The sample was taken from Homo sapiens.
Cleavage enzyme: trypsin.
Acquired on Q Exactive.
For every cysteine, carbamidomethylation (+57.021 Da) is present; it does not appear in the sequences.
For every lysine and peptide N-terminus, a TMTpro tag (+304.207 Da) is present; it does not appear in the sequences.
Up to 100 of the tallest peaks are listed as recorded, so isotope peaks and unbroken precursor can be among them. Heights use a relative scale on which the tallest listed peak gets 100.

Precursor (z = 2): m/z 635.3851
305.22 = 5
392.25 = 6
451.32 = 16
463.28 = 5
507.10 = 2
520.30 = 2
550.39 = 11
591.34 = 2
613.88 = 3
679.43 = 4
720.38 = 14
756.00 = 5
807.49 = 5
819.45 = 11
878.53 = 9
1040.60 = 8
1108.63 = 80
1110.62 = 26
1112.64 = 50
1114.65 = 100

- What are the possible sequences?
  1. SAGAEVK (prob. 0.99)

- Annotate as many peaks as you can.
  305.22 intact tag, 392.25 b1, 451.32 y1, 463.28 b2, 520.30 b3, 550.39 y2, 591.34 b4, 679.43 y3, 720.38 b5, 807.49 y5, 819.45 b6, 878.53 y6

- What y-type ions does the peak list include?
  y1, y2, y3, y5 and y6.

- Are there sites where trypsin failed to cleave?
  Zero.

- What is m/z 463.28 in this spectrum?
  mz=463.28; ion=b2; description=the first 2 residues (SA), charge 1+

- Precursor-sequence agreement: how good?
  By calculation the m/z is 635.3865, which means an error of -2.3 ppm.